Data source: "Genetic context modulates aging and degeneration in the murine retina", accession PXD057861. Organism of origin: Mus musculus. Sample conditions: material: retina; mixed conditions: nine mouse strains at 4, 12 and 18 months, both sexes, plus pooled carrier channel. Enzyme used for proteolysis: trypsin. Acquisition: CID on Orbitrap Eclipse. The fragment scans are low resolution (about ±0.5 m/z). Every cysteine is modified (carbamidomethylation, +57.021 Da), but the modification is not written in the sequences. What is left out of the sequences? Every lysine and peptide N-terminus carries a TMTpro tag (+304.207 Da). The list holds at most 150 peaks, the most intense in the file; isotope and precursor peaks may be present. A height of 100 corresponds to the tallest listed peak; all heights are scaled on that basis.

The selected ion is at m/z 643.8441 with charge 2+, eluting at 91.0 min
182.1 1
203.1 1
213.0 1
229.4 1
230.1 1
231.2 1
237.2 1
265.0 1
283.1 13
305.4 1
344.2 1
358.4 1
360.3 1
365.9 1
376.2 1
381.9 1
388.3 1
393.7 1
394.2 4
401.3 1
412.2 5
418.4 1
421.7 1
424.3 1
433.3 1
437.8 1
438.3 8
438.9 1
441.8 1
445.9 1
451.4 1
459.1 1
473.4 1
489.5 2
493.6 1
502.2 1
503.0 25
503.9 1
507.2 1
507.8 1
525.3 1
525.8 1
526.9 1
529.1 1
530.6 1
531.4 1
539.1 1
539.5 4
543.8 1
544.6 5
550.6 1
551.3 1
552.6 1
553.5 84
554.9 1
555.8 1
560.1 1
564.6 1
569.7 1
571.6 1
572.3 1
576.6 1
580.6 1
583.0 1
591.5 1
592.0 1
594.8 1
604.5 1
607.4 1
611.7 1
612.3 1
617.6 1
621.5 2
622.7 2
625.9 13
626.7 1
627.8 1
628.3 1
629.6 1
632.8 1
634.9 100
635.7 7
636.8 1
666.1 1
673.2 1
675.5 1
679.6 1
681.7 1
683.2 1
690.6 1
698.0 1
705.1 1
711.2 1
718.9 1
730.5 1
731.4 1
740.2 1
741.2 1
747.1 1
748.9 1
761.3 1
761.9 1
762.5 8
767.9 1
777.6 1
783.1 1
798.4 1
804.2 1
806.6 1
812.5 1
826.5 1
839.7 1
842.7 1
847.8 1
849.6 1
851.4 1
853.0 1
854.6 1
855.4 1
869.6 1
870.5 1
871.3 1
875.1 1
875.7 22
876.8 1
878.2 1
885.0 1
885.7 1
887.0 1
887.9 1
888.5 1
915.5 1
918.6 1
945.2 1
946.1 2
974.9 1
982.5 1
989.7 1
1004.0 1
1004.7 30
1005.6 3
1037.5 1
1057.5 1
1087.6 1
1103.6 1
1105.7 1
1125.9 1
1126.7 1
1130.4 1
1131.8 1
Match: LASADIETY (secure, 99%)
Elemental formula: C51[13C]7H92N10[15N]2O20
Monoisotopic mass: 1285.6726 Da
Precursor mass error: +0.8 ppm
Backbone bonds with an ion: 4 of 8
Cleavage: one end was not made by the enzyme
Identified fragments: y(2) 283.1; y(3)-H2O 394.2; y(3) 412.2; b(2) 489.5; precursor-H2O^2+ 634.9; b(5) 762.5; b(6) 875.7; b(6) M+1 876.8; b(7) 1004.7; b(7) M+1 1005.6